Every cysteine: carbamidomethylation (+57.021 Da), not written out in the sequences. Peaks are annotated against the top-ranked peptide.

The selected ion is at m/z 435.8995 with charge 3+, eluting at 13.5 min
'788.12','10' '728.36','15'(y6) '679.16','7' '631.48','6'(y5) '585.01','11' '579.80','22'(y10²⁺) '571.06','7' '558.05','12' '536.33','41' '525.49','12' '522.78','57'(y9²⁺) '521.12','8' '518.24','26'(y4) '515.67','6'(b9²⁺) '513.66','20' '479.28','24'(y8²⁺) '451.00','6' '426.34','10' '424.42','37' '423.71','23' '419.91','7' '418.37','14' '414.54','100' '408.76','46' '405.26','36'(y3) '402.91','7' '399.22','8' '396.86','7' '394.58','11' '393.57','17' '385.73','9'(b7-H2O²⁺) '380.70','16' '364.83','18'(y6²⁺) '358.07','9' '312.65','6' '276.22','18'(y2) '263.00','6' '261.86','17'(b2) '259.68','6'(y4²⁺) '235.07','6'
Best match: M(+15.99)NSTKPIIETR
Estimated confidence: 99%
Elemental formula: C54H96N16O19S; Precursor error: +0.6 ppm; Bonds covered: 8 of 10; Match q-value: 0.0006; From protein: Phosphate ABC transporter ATP-binding protein (PhoT family) (C8U37_106144, A0A2T5IMF9); Protein positions: 1-11; Taxon: Trichococcus patagoniensis

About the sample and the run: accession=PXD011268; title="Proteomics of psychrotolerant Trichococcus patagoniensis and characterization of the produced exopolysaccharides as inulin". Sample organism: Trichococcus patagoniensis. Experimental condition: strain: DSM 18806T; material: cells; treatment: growth at 0 °C; extract: French press lysate, in-gel tryptic digest; fraction: gel slice d. The protease used was trypsin. For these measurements the instrument was LTQ Orbitrap and fragmentation was done by CID. The fragment scans are low resolution (about ±0.5 m/z).